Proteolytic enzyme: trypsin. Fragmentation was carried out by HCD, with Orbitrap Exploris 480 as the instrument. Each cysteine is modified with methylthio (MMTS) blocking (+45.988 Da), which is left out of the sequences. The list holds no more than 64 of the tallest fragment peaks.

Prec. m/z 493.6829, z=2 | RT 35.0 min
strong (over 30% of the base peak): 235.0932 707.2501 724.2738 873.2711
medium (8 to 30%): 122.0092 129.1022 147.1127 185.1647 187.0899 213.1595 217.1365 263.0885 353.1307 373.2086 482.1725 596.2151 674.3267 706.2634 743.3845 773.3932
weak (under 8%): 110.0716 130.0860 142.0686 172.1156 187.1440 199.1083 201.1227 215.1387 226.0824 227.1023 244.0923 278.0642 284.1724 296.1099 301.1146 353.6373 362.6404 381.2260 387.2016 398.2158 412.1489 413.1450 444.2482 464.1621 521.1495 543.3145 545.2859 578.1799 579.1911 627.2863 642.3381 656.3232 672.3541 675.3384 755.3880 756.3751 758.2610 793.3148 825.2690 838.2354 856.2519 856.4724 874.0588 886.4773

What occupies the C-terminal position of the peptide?
Lysine (K)

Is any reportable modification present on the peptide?
None.

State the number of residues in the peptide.
The peptide is 8 residues long.

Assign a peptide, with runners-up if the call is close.
LCQNEGCK (very high, 99%)

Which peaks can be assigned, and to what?
- 129.1022: y1-18
- 130.0860: y1-17
- 147.1127: y1
- 226.0824: int NE-18
- 235.0932: a2
- 244.0923: int NE
- 263.0885: b2
- 278.0642: int CQ
- 296.1099: y2
- 301.1146: int NEG
- 353.1307: y3
- 353.6373: y6-18^2
- 362.6404: y6^2
- 464.1621: y4-18
- 482.1725: y4
- 521.1495: int CQNE
- 579.1911: y5-17
- 596.2151: y5
- 706.2634: y6-18
- 707.2501: y6-17
- 724.2738: y6
- 856.2519: y7-17
- 873.2711: y7
Further peaks fit a co-eluting peptide: VLVEFNHK, 2+, precursor 493.28. Ions: b2 213.1595, y2 284.1724, y3 398.2158, y4 545.2859, y5 674.3267, y6 773.3932, y7 886.4773